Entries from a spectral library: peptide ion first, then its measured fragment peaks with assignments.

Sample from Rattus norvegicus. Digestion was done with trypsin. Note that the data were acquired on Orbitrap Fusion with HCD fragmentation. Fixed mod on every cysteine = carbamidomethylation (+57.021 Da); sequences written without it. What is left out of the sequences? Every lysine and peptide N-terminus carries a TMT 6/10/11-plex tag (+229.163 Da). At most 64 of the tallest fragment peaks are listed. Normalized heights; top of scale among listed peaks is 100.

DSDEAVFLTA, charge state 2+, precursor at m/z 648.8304
120.081  47.22 imm. F
136.075  1.80
141.102  1.60
142.122  1.50
159.091  1.55
169.133  1.67
173.092  2.40 y2-H2O
173.149  2.03
175.119  4.90
176.159  1.68
181.598  3.62
186.153  1.92
187.144  4.10 int(LT-CO)
188.159  2.37
191.102  9.83 y2
199.107  1.58
201.087  1.91 int(EA)
215.139  4.86 int(LT)
227.102  1.45
230.170  31.01 cleaved tag
230.177  1.79
233.165  5.79 int(FL-CO)
247.177  1.85
248.180  49.78
261.159  2.28 int(FL)
270.108  2.11
273.212  1.45
286.176  3.69 y3-H2O
315.259  1.75
343.254  2.82
345.197  4.04 b1
362.207  1.86 int(FLT)
365.239  7.28
374.172  1.54
376.276  10.44
377.239  2.44
392.221  5.19
404.234  1.50 a2
418.250  2.86
423.729  1.42
430.287  1.55
432.230  2.03 b2
437.726  3.06
450.292  7.71
473.329  1.58
475.272  1.45
490.321  3.75
507.315  2.21
517.320  1.84
543.332  2.43
547.256  22.73 b3
577.354  4.13
631.361  2.97
676.299  47.53 b4
714.413  2.35
719.341  13.46 a5
729.326  1.65 b5-H2O
747.336  100.00 b5
796.362  1.44
818.409  14.55 a6
846.404  58.84 b6
893.418  3.46
965.477  4.99 a7
993.472  13.04 b7
Assignment confidence: 0.99